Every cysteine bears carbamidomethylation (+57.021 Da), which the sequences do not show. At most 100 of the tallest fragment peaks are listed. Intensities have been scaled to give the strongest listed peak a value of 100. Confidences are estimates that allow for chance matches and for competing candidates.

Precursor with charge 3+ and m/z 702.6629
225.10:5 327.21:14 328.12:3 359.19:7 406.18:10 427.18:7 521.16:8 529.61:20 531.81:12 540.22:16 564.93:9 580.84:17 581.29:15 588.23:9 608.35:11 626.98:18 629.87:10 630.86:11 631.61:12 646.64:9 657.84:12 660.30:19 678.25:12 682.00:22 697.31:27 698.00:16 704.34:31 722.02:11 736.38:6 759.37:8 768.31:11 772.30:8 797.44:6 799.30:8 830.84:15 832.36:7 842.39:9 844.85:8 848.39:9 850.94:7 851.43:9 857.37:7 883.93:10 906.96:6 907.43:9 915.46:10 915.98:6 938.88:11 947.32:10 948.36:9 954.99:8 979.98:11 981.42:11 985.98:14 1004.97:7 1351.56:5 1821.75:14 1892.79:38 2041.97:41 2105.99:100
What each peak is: b4 521.16, y10^2 531.81, y12^2 629.87, y14-NH3^2 736.38, y16^2 850.94, y17-NH3^2 906.96, y17^2 915.46, y18^2 979.98, prec 2105.99
What it could be:
  M[Oxidation]EEDPDDVPHGHITSLAVK: 0.90
Mods: oxidation on M1
Elemental formula: C89H140N24O33S
Theoretical neutral mass: 2104.9735 Da
Precursor mass error: -3.2 ppm
Measured neutral mass: 2104.967 Da

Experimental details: The specimen is from Mus musculus. Experimental condition: material: sperm from caudal epididymis; time: 8 weeks old; multiplexed genotypes: Tmem232 knockout and wild type. Enzyme: trypsin. Data were collected on timsTOF Pro. The software merged each recognised isotope cluster into one peak at charge 1.